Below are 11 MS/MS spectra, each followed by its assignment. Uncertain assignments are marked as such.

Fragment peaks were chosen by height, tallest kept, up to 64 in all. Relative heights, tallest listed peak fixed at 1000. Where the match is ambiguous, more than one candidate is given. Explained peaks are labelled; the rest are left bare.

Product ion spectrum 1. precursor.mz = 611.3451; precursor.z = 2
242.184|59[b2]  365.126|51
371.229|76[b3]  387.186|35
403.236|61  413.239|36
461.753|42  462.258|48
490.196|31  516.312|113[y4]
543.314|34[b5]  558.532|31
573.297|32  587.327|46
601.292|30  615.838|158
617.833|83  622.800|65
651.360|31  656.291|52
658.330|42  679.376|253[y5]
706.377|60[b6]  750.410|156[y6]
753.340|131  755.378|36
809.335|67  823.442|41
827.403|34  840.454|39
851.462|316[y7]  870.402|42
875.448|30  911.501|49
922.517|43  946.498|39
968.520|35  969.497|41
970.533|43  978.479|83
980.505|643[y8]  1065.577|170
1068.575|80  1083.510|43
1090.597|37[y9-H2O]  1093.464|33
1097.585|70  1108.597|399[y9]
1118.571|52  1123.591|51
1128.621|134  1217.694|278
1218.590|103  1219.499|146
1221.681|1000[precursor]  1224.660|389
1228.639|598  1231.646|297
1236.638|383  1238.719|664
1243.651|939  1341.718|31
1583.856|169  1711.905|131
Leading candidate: LKETAYIVER - firm
Modifications: none
Chemical formula: C55H92N14O17
Calculated monoisotopic mass: 1220.6765 Da
Precursor mass error: -0.7 ppm
Intensity explained: 33%

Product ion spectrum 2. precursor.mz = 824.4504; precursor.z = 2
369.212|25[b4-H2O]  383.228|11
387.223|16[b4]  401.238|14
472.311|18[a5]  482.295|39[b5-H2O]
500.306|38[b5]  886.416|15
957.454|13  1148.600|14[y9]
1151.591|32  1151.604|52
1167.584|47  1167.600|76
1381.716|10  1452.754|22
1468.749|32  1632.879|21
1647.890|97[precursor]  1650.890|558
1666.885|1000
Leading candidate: VVSTLPITHQ[Ammonia-loss]DWLR - speculative

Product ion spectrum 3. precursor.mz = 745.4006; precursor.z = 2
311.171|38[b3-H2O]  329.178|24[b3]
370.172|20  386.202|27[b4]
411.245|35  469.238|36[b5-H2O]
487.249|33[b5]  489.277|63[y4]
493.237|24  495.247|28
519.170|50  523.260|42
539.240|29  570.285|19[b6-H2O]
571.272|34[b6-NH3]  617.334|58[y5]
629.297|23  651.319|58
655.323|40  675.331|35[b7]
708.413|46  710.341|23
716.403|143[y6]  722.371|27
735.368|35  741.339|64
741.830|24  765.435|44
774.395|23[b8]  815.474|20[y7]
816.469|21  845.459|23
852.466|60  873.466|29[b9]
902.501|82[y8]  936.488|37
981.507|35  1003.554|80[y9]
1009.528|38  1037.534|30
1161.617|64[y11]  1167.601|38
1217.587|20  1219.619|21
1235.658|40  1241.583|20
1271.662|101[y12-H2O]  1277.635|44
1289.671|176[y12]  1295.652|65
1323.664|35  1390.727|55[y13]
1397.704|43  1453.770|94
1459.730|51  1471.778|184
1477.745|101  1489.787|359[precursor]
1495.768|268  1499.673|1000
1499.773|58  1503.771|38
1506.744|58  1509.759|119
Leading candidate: VTQGTTSVVQSLNR - fair

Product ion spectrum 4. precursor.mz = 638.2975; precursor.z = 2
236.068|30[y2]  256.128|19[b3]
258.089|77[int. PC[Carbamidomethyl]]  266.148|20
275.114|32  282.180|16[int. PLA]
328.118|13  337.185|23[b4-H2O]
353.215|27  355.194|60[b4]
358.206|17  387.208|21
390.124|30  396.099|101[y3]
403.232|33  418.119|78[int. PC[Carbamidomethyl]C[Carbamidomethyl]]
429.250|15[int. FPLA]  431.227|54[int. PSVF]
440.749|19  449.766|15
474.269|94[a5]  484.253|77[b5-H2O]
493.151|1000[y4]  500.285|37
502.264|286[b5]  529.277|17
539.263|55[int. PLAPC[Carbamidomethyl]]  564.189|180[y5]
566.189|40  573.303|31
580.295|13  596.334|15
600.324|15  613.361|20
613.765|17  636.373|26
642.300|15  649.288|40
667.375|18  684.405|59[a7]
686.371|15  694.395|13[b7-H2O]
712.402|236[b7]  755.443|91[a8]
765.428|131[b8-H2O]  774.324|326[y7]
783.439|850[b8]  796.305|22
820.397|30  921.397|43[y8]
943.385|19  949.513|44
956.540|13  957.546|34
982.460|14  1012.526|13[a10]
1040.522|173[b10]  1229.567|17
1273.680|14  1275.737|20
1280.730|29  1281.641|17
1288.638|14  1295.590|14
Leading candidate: APSVFPLAPC[Carbamidomethyl]C[Carbamidomethyl]G - firm
Modifications: carbamidomethylation on C10 and carbamidomethylation on C11
Chemical formula: C56H86N14O16S2
Calculated monoisotopic mass: 1274.5788 Da
Precursor mass error: +1.3 ppm
Intensity explained: 83%

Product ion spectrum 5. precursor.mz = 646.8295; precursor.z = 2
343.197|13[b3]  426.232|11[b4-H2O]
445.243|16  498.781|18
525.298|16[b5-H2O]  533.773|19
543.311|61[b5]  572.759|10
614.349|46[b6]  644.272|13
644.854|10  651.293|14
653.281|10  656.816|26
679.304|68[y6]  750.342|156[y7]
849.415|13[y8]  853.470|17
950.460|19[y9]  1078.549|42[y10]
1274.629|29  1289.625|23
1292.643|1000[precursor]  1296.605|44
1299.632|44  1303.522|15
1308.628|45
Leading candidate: VDKTVAPSTC[Carbamidomethyl]SK - good
Modifications: carbamidomethylation on C10
Chemical formula: C53H93N15O20S
Calculated monoisotopic mass: 1291.6442 Da
Precursor mass error: +0.2 ppm
Intensity explained: 80%

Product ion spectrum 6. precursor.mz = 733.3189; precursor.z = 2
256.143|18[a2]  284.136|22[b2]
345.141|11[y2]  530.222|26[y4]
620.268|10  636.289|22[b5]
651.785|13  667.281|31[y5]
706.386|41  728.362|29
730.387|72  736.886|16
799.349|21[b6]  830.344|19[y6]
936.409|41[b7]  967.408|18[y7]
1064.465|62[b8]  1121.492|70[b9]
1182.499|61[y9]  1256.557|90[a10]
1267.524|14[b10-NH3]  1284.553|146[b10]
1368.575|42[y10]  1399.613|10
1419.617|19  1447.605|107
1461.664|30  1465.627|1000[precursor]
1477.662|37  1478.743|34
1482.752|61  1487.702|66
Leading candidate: PWSQHYHQGYY - firm
Modifications: none
Chemical formula: C70H84N18O18
Calculated monoisotopic mass: 1464.6211 Da
Precursor mass error: +1.5 ppm
Intensity explained: 76%

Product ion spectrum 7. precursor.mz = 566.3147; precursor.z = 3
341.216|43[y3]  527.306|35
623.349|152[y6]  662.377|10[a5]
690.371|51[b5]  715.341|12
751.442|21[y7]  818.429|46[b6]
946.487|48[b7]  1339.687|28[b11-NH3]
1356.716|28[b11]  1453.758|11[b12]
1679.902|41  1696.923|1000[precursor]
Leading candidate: RLSWFQQKPGQPPK - good
Modifications: none
Chemical formula: C79H121N23O19
Calculated monoisotopic mass: 1695.9209 Da
Precursor mass error: +0.8 ppm
Intensity explained: 94%

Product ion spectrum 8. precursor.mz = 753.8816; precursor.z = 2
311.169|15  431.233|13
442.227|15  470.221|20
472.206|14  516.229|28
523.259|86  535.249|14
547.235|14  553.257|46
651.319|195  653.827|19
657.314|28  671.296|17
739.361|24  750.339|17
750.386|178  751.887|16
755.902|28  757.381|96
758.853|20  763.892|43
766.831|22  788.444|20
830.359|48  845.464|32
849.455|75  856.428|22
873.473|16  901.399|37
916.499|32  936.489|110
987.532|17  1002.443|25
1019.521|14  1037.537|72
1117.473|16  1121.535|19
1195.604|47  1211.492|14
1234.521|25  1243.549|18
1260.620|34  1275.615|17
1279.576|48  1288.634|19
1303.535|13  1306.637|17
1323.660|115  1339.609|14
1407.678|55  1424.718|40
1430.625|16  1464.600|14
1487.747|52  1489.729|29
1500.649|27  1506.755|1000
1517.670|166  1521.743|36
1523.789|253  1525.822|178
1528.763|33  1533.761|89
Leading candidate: unidentified

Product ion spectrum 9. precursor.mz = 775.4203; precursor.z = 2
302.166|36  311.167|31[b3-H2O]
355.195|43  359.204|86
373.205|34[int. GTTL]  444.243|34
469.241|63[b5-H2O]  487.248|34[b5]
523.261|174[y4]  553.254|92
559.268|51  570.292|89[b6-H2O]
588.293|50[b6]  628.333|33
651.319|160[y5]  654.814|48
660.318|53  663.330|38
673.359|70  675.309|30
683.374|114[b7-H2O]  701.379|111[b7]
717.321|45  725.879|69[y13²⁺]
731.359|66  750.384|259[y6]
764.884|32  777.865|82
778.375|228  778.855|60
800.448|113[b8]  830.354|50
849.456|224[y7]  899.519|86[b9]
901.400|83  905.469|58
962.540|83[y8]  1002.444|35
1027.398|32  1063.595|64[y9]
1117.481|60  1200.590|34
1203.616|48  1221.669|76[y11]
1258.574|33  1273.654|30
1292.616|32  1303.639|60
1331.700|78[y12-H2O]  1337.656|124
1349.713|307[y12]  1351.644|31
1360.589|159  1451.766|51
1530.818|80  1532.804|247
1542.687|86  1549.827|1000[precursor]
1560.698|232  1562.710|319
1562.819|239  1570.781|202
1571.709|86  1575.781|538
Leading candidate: VTQGTTLVVQSFNR - fair

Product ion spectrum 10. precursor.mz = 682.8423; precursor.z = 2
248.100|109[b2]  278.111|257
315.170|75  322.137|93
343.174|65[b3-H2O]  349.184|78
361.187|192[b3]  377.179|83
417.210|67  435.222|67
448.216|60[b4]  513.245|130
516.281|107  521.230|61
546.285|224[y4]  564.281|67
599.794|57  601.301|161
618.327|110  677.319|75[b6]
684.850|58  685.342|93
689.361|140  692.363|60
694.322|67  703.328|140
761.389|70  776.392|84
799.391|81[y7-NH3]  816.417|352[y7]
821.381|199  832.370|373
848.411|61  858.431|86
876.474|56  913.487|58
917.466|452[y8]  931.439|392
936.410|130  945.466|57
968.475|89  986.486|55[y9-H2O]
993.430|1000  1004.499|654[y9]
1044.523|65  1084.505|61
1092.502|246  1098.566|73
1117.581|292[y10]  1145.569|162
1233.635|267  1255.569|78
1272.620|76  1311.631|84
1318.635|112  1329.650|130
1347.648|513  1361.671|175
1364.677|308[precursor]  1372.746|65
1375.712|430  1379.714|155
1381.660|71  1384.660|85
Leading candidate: GW[Trp->Kynurenin]LSTQAAELER - good
Modifications: oxidation to kynurenine on W2
Chemical formula: C58H93N17O21
Calculated monoisotopic mass: 1363.6732 Da
Precursor mass error: -2.3 ppm
Intensity explained: 28%

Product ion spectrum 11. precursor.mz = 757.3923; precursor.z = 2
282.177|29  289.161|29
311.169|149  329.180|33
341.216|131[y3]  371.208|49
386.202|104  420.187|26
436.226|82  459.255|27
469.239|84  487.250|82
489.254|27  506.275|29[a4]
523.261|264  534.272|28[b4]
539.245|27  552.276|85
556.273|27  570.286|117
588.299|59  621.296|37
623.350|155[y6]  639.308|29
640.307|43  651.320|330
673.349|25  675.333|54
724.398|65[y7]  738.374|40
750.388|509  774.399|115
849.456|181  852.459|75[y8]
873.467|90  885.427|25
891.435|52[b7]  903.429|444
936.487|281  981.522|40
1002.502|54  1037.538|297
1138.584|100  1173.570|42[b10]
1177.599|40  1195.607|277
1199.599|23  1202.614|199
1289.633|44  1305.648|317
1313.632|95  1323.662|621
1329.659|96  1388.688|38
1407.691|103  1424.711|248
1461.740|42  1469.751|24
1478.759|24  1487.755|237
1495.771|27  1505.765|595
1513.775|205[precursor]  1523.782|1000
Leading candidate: LSWFQQTPGQPPK - tentative

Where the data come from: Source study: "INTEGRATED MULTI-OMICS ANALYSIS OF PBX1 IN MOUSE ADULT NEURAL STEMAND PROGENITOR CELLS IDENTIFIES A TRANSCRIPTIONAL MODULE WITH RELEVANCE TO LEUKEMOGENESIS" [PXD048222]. Organism of origin: Mus musculus. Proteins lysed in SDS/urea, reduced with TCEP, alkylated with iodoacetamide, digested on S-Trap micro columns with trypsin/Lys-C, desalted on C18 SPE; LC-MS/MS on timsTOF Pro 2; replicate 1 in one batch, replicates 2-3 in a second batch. Peptides were generated by digestion with trypsin. Which instrument? timsTOF Pro 2. Processing: isotope clusters collapsed and converted to charge 1; other peaks left as measured.